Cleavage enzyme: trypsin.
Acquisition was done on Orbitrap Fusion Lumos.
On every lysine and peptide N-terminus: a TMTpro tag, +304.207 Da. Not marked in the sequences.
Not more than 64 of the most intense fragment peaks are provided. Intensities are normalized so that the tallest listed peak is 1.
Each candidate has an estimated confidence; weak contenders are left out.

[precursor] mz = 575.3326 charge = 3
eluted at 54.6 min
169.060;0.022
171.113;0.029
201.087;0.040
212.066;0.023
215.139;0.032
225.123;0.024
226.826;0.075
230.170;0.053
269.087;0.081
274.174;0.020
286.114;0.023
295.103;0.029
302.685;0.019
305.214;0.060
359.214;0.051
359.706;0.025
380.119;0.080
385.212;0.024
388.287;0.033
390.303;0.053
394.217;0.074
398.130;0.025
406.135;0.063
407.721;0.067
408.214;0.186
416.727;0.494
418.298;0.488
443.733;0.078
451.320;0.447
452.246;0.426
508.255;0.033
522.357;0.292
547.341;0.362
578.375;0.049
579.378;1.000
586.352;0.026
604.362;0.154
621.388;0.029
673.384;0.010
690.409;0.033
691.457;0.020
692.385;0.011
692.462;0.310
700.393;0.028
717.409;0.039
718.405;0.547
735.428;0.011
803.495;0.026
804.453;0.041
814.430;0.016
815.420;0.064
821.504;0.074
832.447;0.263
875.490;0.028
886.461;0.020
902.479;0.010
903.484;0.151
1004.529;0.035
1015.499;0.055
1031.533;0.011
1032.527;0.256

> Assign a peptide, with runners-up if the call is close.
- LEGNNAELGAK - 99%

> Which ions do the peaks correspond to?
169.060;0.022 none
171.113;0.029 int. LG
201.087;0.040 int. AE
212.066;0.023 none
215.139;0.032 none
225.123;0.024 none
226.826;0.075 none
230.170;0.053 none
269.087;0.081 none
274.174;0.020 none
286.114;0.023 int. GNN
295.103;0.029 none
302.685;0.019 none
305.214;0.060 whole tag
359.214;0.051 none
359.706;0.025 none
380.119;0.080 none
385.212;0.024 none
388.287;0.033 none
390.303;0.053 a1
394.217;0.074 none
398.130;0.025 none
406.135;0.063 none
407.721;0.067 none
408.214;0.186 none
416.727;0.494 none
418.298;0.488 b1
443.733;0.078 none
451.320;0.447 y1
452.246;0.426 none
508.255;0.033 none
522.357;0.292 y2
547.341;0.362 b2
578.375;0.049 none
579.378;1.000 y3
586.352;0.026 b3-18
604.362;0.154 b3
621.388;0.029 none
673.384;0.010 none
690.409;0.033 a4
691.457;0.020 none
692.385;0.011 none
692.462;0.310 y4
700.393;0.028 b4-18
717.409;0.039 none
718.405;0.547 b4
735.428;0.011 none
803.495;0.026 y5-18
804.453;0.041 a5
814.430;0.016 b5-18
815.420;0.064 b5-17
821.504;0.074 y5
832.447;0.263 b5
875.490;0.028 a6
886.461;0.020 b6-17
902.479;0.010 none
903.484;0.151 b6
1004.529;0.035 a7
1015.499;0.055 b7-17
1031.533;0.011 none
1032.527;0.256 b7

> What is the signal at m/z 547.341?
Identity of m/z 547.341: b2 - the first 2 residues (LE), charge 1+.

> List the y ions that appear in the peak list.
y1, y2, y3, y4 and y5.